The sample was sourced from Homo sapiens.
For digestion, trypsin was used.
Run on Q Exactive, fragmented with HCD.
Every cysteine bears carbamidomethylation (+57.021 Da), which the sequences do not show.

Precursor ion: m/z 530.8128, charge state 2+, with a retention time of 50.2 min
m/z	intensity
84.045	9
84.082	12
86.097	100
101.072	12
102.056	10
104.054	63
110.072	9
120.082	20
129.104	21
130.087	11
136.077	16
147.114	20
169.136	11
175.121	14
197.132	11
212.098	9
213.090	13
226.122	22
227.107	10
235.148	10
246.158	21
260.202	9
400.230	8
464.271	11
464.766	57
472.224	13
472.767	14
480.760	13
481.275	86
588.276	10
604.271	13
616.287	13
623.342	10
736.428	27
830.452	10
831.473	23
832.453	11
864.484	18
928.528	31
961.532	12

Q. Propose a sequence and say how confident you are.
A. VPDVYLNLK
Match confidence: good

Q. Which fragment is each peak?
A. Imm-L/I 86.10, y8^2 481.28, y1-18 129.10, y1 147.11, y7 864.48, Imm-Y 136.08, y8-17^2 472.77, Imm-K-17 84.08, y8 961.53, a2 169.14, y1-17 130.09, b2 197.13, y2 260.20

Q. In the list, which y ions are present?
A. y1, y2, y7 and y8.

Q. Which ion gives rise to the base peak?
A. Identity of m/z 86.097: Imm-L/I - the immonium ion of leucine or isoleucine.